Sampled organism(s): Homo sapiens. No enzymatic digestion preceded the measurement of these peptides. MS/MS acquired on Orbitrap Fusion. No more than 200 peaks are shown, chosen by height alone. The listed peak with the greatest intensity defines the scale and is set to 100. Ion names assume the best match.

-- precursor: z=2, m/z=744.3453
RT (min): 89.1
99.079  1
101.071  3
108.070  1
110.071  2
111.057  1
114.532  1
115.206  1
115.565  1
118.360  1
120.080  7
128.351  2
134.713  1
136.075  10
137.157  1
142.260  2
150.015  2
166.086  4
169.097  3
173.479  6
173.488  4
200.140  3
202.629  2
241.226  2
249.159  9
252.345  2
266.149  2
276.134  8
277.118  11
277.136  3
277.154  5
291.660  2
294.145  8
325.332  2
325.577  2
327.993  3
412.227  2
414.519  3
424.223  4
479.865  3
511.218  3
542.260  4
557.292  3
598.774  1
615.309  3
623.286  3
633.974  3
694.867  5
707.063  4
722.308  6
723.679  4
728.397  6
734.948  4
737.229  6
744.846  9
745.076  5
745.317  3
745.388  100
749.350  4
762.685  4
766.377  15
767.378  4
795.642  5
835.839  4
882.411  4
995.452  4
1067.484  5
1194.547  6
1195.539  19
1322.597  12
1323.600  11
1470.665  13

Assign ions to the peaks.
y1 +F 166.086 | y2 +Q 294.145 | y6 722.308 | b2 +YL 277.154 | b3 +F 424.223 | b6 +ENV 766.377 | b8 +DN 995.452 | b10 +AQ 1194.547 | b11 +Q 1322.597 | y2-H2O 276.134 | y2-NH3 277.118 | b6-NH3 749.350 | a2 249.159 | Q immonium 101.071 | F immonium 120.080 | Y immonium 136.075 | y2-H2O isotope 277.136 | b6 isotope 767.378 | b11 isotope 1323.600

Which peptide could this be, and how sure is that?
YLFENVDNAQQF
Conf.: 99%

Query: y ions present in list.
y1, y2 and y6.

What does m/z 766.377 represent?
m/z 766.377 corresponds to b6, i.e. the first 6 residues (YLFENV), charge 1+.

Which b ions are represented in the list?
b2, b3, b6, b8, b10 and b11.